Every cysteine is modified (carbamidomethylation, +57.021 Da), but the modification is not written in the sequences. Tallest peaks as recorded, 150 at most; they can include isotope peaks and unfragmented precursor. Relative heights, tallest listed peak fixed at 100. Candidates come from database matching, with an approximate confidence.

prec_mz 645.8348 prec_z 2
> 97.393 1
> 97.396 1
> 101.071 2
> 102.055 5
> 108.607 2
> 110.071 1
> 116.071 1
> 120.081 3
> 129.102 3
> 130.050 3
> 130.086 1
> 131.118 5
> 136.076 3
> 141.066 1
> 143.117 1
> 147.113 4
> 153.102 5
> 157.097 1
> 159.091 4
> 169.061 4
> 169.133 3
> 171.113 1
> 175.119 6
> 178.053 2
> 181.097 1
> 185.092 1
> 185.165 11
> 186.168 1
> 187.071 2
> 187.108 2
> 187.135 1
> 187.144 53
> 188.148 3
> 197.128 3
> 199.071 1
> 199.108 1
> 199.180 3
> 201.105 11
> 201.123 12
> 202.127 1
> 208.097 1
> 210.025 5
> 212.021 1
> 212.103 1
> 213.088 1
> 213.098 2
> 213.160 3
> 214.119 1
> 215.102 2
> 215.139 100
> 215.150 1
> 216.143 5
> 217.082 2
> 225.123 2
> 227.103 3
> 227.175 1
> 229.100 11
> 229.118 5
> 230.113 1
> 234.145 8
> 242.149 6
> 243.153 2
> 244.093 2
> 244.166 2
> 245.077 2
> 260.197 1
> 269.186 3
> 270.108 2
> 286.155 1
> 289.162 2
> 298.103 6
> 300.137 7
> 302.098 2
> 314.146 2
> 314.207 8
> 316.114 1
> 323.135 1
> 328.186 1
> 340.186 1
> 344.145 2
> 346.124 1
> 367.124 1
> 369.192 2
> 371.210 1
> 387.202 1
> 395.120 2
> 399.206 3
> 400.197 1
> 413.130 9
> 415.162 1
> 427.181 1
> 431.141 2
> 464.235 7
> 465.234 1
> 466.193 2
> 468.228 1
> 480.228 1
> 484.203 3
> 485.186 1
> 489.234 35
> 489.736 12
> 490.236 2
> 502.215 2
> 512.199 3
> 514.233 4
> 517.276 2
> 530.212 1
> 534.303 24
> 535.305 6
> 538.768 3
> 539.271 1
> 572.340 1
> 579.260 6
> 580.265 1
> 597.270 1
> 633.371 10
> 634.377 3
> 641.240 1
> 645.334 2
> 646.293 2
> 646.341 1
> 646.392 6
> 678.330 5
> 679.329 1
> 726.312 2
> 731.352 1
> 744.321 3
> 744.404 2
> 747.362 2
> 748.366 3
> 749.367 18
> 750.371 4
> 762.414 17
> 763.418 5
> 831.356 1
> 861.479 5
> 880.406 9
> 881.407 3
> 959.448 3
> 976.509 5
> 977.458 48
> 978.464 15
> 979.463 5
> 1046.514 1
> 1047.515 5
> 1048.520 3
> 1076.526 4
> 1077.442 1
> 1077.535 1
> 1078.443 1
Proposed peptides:
  TLVPMAVDTESK: 99%
Modifications: none
Mass error: +1.0 ppm
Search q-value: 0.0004
Species: Porites lobata
Residues the ladder does not order: T1-L2, T9-E10
Interpreted peaks: b(2) = 215.139, a(2) = 187.144, y(9) = 977.458, y(9)++ = 489.234, y(7) = 749.367, y(9) iso1 = 978.464, y(9)++ iso1 = 489.736, internal PM-CO = 201.105, internal LV-CO = 185.165, internal PM = 229.100, y(8) = 880.406, b(3) = 314.207, y(2) = 234.145, y(4) = 464.235, internal PMA = 300.137, y(5) = 579.260, b(2) iso1 = 216.143, imm. E = 102.055, y(6) = 678.330, y(9) iso2 = 979.463, y(10) = 1076.526, internal PMAVD = 514.233, y(7) iso1 = 750.371, y(1) = 147.113, internal LV = 213.160, y(1)-H2O = 129.102, y(9)-H2O = 959.448, y(10)++ = 538.768, b(2)-H2O = 197.128, internal VPMA = 399.206, y(8) iso1 = 881.407, a(2) iso1 = 188.148, y(9)++ iso2 = 490.236, internal DT = 217.082, internal VD-CO = 187.108, internal VD = 215.102, y(10)++ iso1 = 539.271, y(10) iso1 = 1077.535, y(6) iso1 = 679.329, y(7)-H2O = 731.352, y(5) iso1 = 580.265, y(9)-H2O++ = 480.228, internal AV-CO = 143.117, y(1)-NH3 = 130.086, internal AV = 171.113, y(4) iso1 = 465.234, internal DT-H2O = 199.071, internal LV-CO iso1 = 186.168, internal DTE = 346.124
Likely interfering peptide: EGEDVEVPYVR, 2+, precursor 646.31. Ions: y(1) = 175.119, b(2) = 187.071, b(3) = 316.114, b(4) = 431.141, b(5) = 530.212, y(4) = 534.303, y(5) = 633.371, y(6) = 762.414, y(7) = 861.479, y(8) = 976.509

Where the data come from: The sample material stems from Porites lobata. Reciprocal transplant experiment with lobe coral colonies from a polluted nearshore site and a less polluted offshore site, testing whether the populations are locally adapted. Fragments of three colonies per population were back- or cross-transplanted for 30 days (4 origin-by-site treatments) and the coral host proteome was compared. Coral host S9 fraction in 6 M urea, centrifuged to remove zooxanthellae; reduced, alkylated, trypsin-digested; nanoLC C18 (5-35% acetonitrile, 90 min) on Q Exactive, top-20 DDA, triplicate injections, QC every 5th injection. Recorded for this sample: material: coral fragment; extract: host S9 post-mitochondrial protein fraction, tryptic digest. Peptides were generated by digestion with trypsin. Acquired on Q Exactive with HCD.